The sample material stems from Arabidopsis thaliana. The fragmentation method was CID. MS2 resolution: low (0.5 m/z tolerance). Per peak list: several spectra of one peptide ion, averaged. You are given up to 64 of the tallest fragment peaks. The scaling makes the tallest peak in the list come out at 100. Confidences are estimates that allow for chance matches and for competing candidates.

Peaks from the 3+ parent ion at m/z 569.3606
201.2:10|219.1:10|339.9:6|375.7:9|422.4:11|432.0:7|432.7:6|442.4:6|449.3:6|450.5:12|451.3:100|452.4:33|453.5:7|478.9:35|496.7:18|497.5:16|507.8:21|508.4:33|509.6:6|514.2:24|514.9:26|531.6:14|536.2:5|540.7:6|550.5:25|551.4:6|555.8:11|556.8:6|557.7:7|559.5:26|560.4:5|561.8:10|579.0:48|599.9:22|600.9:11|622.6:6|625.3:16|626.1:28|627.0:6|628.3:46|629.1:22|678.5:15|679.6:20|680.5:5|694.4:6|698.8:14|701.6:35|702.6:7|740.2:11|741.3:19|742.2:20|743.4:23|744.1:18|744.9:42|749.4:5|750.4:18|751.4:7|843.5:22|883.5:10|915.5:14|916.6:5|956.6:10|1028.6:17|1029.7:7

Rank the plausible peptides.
{"(+304.21)-TGLPGLIAEVK(+304.21)": "near certain"}

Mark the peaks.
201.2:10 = none|219.1:10 = none|339.9:6 = none|375.7:9 = none|422.4:11 = b6^2|432.0:7 = none|432.7:6 = none|442.4:6 = none|449.3:6 = none|450.5:12 = none|451.3:100 = y1|452.4:33 = y1+i|453.5:7 = none|478.9:35 = b7^2|496.7:18 = none|497.5:16 = none|507.8:21 = none|508.4:33 = y7-H2O^2|509.6:6 = none|514.2:24 = b8^2|514.9:26 = none|531.6:14 = none|536.2:5 = none|540.7:6 = none|550.5:25 = y2|551.4:6 = y2+i|555.8:11 = none|556.8:6 = none|557.7:7 = none|559.5:26 = none|560.4:5 = none|561.8:10 = none|579.0:48 = b9^2|599.9:22 = none|600.9:11 = none|622.6:6 = y9^2|625.3:16 = none|626.1:28 = none|627.0:6 = none|628.3:46 = b10^2|629.1:22 = none|678.5:15 = none|679.6:20 = y3|680.5:5 = y3+i|694.4:6 = none|698.8:14 = none|701.6:35 = none|702.6:7 = none|740.2:11 = none|741.3:19 = none|742.2:20 = none|743.4:23 = none|744.1:18 = none|744.9:42 = none|749.4:5 = none|750.4:18 = y4|751.4:7 = y4+i|843.5:22 = b6|883.5:10 = none|915.5:14 = none|916.6:5 = none|956.6:10 = b7|1028.6:17 = none|1029.7:7 = none

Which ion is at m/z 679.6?
Ion y3 is the peak at m/z 679.6: the last 3 residues (EVK), charge 1+.

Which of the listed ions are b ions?
b6, b7, b8, b9 and b10.

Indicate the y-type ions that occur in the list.
y1, y2, y3, y4 and y9.